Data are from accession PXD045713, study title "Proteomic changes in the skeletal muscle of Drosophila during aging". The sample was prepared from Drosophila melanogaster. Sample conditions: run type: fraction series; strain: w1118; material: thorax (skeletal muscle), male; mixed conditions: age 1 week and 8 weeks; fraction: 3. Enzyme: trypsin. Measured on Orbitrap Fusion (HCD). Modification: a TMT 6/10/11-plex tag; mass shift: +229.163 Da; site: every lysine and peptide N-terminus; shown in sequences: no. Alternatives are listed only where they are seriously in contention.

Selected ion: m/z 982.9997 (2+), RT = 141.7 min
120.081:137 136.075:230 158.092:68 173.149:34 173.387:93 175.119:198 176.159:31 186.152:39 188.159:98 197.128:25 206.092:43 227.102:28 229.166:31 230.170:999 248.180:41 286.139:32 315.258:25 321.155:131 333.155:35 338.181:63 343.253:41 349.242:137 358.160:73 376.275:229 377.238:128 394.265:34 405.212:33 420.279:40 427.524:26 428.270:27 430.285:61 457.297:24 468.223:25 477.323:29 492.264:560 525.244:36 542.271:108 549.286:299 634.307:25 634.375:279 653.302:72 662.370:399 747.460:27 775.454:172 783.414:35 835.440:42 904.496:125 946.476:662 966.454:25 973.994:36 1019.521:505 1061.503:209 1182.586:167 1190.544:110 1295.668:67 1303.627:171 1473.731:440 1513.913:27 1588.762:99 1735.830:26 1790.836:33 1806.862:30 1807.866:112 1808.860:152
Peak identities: 175.119 is y1 | 338.181 is y2 | 542.271 is y4 | 783.414 is y6 | 946.476 is y7 | 1061.503 is y8 | 1190.544 is y9 | 1303.627 is y10 | 1473.731 is y12 | 1588.762 is y13 | 377.238 is b1 | 492.264 is b2 | 549.286 is b3 | 662.370 is b4 | 775.454 is b5 | 904.496 is b6 | 1019.521 is b7 | 1182.586 is b8 | 1295.668 is b9 | 158.092 is y1-NH3 | 321.155 is y2-NH3 | 468.223 is y3-NH3 | 525.244 is y4-NH3 | 653.302 is y5-NH3 | 349.242 is a1 | 634.375 is a4 | 747.460 is a5 | 973.994 is p-H2O++ | 286.139 is DGI internal | 333.155 is QGF internal | 358.160 is IED internal | 405.212 is YLQ internal | 120.081 is Imm-F | 136.075 is Imm-Y | 230.170 is cleaved tag
Hits:
1. FDGIIEDYLQGFYR	high
Elemental formula: C90[13C]4H134N19[15N]O26
Calculated mass: 1963.9883 Da
Precursor error: -1.7 ppm
Intensity explained: 82%
Bond coverage: 12 of 13
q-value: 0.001
From protein: Aminopeptidase (superdeath, Q7KRW4)
Residues: 218-231
Precursor neutral mass: 1963.985 Da
Stretches of unproven order: G11-F12